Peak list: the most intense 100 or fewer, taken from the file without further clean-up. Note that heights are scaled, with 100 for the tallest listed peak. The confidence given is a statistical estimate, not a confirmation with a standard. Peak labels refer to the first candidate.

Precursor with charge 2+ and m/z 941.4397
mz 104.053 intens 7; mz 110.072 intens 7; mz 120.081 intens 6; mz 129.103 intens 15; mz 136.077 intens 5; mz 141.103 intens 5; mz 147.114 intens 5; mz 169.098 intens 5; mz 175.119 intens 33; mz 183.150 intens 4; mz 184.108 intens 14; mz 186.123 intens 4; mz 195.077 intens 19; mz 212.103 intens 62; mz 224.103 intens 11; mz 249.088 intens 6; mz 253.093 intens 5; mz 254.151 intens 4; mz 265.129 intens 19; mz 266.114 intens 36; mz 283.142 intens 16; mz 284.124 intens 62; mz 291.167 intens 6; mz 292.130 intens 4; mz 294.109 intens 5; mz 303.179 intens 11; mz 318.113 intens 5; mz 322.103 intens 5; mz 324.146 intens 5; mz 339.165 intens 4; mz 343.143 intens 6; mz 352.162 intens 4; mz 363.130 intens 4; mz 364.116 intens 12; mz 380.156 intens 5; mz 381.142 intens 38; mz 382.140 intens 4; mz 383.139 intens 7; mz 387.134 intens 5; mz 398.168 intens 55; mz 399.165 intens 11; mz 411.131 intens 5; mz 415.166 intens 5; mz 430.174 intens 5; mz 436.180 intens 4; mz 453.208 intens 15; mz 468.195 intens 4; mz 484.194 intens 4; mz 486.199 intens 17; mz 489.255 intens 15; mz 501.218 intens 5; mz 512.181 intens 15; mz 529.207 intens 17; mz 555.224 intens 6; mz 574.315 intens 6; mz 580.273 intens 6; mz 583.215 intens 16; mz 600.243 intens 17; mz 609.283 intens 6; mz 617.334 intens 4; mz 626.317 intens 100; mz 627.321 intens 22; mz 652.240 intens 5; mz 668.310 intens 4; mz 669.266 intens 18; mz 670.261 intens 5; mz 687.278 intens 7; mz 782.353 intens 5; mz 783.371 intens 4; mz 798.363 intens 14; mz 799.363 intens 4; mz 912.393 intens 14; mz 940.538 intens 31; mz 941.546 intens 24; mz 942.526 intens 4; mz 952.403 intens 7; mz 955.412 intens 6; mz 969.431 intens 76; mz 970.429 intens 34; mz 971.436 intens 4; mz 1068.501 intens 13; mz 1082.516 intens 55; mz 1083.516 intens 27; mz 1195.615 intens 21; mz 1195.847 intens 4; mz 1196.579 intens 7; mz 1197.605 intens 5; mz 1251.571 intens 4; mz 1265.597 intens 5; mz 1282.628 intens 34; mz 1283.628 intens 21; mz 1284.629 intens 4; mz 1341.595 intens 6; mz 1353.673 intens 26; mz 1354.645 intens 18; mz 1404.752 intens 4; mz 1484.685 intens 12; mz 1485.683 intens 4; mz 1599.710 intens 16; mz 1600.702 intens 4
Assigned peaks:
imm. M: 104.05
imm. H: 110.07
internal PA-CO: 141.10
internal PA: 169.10
y1: 175.12
a2: 184.11
b2-NH3: 195.08
b2: 212.10
internal DH: 253.09
b3-H2O: 265.13
b3-NH3: 266.11
b3: 283.14
internal PAD: 284.12
y2: 303.18
internal ADM: 318.11
internal HW: 324.15
b4-H2O: 380.16
b4-NH3: 381.14
b4: 398.17
internal PADM: 415.17
internal PADMA: 486.20
y3: 489.26
b5-NH3: 512.18
b5: 529.21
b6-NH3: 583.22
b6: 600.24
y4-NH3: 609.28
y4: 626.32
y4 isotope: 627.32
b7-H2O: 669.27
b7-NH3: 670.26
b7: 687.28
b8-H2O: 782.35
y6: 798.36
y6 isotope: 799.36
y7: 912.39
y8-NH3: 952.40
y8: 969.43
y8 isotope: 970.43
y8 2nd isotope: 971.44
y9: 1082.52
y9 isotope: 1083.52
y10: 1195.62
y11-NH3: 1265.60
y11: 1282.63
y11 isotope: 1283.63
y11 2nd isotope: 1284.63
y12: 1353.67
y13: 1484.69
y13 isotope: 1485.68
y14: 1599.71
y14 isotope: 1600.70
Likeliest peptide: NPADMASIIGNGDHWQR 0.99
Modifications: none
Formula: C79H120N26O26S
Theoretical neutral mass: 1880.8588 Da
Precursor error: +3.2 ppm
Matched intensity: 76%
Bond coverage: 14 of 16
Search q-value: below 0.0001
Protein match: Large ribosomal subunit protein mL50 (mrpl13, Q7S711)
Protein positions: 208-224

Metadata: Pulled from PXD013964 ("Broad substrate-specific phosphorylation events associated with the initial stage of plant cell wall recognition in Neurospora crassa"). Sample from Neurospora crassa. Sample conditions: strain: FGSC 2489; genotype: wild type; medium: Vogel's salts, pre-grown on 2% sucrose; treatment: cellobiose; dose: 0.5%; time: 2 minute. enzyme=trypsin. Instrument used: Q Exactive.